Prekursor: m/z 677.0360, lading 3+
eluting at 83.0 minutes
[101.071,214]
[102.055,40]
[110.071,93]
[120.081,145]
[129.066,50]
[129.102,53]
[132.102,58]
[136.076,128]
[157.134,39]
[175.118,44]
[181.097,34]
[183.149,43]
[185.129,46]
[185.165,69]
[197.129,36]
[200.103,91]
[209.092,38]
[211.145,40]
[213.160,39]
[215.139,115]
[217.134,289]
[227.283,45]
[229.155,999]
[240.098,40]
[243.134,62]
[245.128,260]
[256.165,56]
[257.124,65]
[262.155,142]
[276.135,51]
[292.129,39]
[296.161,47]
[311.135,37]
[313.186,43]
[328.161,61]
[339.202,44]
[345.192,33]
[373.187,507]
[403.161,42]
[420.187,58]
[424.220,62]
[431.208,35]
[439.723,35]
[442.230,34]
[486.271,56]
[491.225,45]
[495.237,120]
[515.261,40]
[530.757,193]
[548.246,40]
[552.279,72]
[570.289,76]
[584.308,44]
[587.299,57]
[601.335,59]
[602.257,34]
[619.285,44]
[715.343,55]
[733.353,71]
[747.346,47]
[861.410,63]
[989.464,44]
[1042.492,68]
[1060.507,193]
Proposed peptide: EIAQQYQQALAALPFQPL
Match confidence: 0.90
Modified residues: none; Chemical formula: C94H145N23O27; Mass error: +8.9 ppm; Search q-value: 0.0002; Measured neutral mass: 2028.086 Da
Annotated peaks:
[101.071,214] = imm. Q
[102.055,40] = a1
[110.071,93] = ?
[120.081,145] = imm. F
[129.066,50] = ?
[129.102,53] = ?
[132.102,58] = y1
[136.076,128] = imm. Y
[157.134,39] = IA-CO internal
[175.118,44] = ?
[181.097,34] = ?
[183.149,43] = ?
[185.129,46] = IA internal
[185.165,69] = ?
[197.129,36] = ?
[200.103,91] = AQ internal
[209.092,38] = ?
[211.145,40] = y2-H2O
[213.160,39] = ?
[215.139,115] = a2
[217.134,289] = PF-CO internal
[227.283,45] = ?
[229.155,999] = y2
[240.098,40] = ?
[243.134,62] = b2
[245.128,260] = PF internal
[256.165,56] = ALA internal
[257.124,65] = QQ internal
[262.155,142] = ?
[276.135,51] = FQ internal
[292.129,39] = QY internal
[296.161,47] = b3-H2O
[311.135,37] = ?
[313.186,43] = IAQ internal
[328.161,61] = AQQ internal
[339.202,44] = y3-H2O
[345.192,33] = ?
[373.187,507] = PFQ internal
[403.161,42] = ?
[420.187,58] = QQY internal
[424.220,62] = b4-H2O
[431.208,35] = ?
[439.723,35] = ?
[442.230,34] = b4
[486.271,56] = y4-H2O
[491.225,45] = AQQY internal
[495.237,120] = ?
[515.261,40] = ?
[530.757,193] = ?
[548.246,40] = QQYQ internal
[552.279,72] = b5-H2O
[570.289,76] = b5
[584.308,44] = y5-NH3
[587.299,57] = ?
[601.335,59] = y5
[602.257,34] = ?
[619.285,44] = ?
[715.343,55] = b6-H2O
[733.353,71] = b6
[747.346,47] = ?
[861.410,63] = b7
[989.464,44] = b8
[1042.492,68] = b9-H2O
[1060.507,193] = b9

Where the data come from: Proteins were digested with trypsin. MS2 fragmentation method: HCD.